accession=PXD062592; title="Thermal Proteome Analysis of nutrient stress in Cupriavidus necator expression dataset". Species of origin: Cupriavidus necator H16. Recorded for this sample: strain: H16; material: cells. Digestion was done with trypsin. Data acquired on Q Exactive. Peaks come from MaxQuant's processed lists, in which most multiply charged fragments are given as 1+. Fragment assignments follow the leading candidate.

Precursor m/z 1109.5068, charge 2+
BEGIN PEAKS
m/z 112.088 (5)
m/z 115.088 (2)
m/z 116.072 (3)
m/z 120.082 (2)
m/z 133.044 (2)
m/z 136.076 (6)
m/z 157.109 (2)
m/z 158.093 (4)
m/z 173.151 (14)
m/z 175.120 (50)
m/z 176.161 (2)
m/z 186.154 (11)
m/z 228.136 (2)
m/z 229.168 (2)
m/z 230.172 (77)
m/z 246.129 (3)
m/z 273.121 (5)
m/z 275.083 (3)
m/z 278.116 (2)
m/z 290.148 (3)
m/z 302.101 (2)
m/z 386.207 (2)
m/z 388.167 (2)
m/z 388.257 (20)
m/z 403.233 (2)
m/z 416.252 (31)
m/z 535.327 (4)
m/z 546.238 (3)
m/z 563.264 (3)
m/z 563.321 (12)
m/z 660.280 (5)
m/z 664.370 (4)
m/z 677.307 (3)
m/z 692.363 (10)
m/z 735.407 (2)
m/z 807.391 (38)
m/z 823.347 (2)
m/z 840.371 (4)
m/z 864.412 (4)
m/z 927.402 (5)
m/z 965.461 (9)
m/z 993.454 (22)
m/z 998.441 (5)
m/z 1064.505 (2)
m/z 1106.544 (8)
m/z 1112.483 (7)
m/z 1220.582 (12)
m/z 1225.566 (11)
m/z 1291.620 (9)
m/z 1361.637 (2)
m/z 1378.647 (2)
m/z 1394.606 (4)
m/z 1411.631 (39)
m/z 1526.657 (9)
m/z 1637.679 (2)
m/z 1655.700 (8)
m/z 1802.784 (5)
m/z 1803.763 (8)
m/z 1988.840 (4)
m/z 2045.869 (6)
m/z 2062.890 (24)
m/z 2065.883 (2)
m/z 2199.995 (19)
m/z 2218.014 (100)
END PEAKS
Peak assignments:
mz,ion
112.09,immonium R-NH3
120.08,immonium F
133.04,immonium C(cam)
136.08,immonium Y
157.11,y1-H2O
158.09,y1-NH3
175.12,y1
228.14,int(LN)
230.17,intact tag
273.12,y2-NH3
275.08,int(NC(+57.02))
278.12,int(YN)
290.15,y2
302.10,int(EDG)
386.21,y3-NH3
388.17,int(NC(+57.02)L)
388.26,a1
403.23,y3
416.25,b1
535.33,a2
546.24,y4-NH3
563.26,y4
563.32,b2
660.28,y5-NH3
664.37,a3
677.31,y5
692.36,b3
807.39,b4
823.35,y6-NH3
840.37,y6
864.41,b5
927.40,y7
965.46,a6
993.45,b6
998.44,y8
1106.54,b7
1112.48,y9
1220.58,b8
1225.57,y10
1291.62,b9
1361.64,b10-NH3
1378.65,b10
1394.61,y12-NH3
1411.63,y12
1526.66,y13
1637.68,y14-H2O
1655.70,y14
1802.78,y15
2218.01,p
Proposed peptides: {"(+229.16)-WFEDGELNASYNC(+57.02)LDR": 0.99}
Chemical formula: C94[13C]4H141N24[15N]O32S; Monoisotopic mass: 2217.0000 Da; Precursor error: -0.4 ppm; Intensity explained: 85%; Backbone bonds with an ion: 15 of 15; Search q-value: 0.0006; Observed mass: 2216.999 Da; Order not fixed by the main ion series: none